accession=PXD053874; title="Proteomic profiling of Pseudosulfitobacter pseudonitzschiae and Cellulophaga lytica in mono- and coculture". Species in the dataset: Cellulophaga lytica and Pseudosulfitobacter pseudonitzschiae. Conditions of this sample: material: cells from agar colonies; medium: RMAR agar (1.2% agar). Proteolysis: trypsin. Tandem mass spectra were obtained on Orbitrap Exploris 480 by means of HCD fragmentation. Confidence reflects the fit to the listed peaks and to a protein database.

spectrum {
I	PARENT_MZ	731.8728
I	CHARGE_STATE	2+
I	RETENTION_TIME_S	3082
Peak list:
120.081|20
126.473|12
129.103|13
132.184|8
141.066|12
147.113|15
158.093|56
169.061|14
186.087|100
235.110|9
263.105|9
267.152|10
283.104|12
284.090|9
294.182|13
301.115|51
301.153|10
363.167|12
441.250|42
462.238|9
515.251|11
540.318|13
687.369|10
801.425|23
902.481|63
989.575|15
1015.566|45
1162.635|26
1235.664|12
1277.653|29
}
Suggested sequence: NADFLTNFVFFK
Match confidence: confident
Other contenders: none close
Chemical formula: C72H99N15O18; Explained intensity: 86%; Bonds covered: 9 of 11; Precursor neutral mass: 1461.731 Da; Residues whose order the peaks leave open: N1-A2, N7-F8
Ions assigned: 147.11 (y1) | 294.18 (y2) | 441.25 (y3) | 540.32 (y4) | 801.43 (y6) | 902.48 (y7) | 1015.57 (y8) | 1162.64 (y9) | 1277.65 (y10) | 186.09 (b2) | 301.12 (b3) | 129.10 (y1-H2O) | 169.06 (b2-NH3) | 283.10 (b3-H2O) | 284.09 (b3-NH3) | 158.09 (a2) | 235.11 (internal DF-CO) | 263.11 (internal DF) | 363.17 (internal TNF) | 462.24 (internal TNFV) | 120.08 (imm(F))